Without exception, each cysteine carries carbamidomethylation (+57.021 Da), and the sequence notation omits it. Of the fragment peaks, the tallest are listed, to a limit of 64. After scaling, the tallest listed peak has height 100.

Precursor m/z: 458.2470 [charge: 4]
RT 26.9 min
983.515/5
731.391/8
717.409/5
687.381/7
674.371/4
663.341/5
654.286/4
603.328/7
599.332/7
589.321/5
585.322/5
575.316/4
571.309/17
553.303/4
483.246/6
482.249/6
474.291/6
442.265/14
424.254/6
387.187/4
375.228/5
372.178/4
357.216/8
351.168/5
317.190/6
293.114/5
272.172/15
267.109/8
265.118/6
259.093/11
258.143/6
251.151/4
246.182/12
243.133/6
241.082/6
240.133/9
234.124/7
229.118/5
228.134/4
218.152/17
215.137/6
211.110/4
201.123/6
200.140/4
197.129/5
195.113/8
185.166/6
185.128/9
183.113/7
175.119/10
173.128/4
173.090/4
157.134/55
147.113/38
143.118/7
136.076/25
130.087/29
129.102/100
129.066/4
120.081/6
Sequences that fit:
1. AIKEEYLHEKEELAK (confident, 99%)
Precursor mass error: +1.0 ppm
Explained intensity: 57%
Bonds covered: 8 of 14
Precursor neutral mass: 1828.959 Da
Fragment ions:
  129.102 y1-18
  130.087 y1-17
  136.076 Y immonium
  147.113 y1
  157.134 a2
  185.128 b2
  200.140 y2-18
  201.123 y2-17
  218.152 y2
  372.178 int EEL
  387.187 int KEE
  424.254 b4-18
  442.265 b4
  553.303 b5-18
  571.309 b5
  589.321 y5
  717.409 y6
  983.515 y8

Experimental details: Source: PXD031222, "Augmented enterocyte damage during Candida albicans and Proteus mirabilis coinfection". Species listed for the study: Candida albicans and Proteus mirabilis HI4320. The digesting enzyme was trypsin. The instrument in this experiment was Q Exactive HF.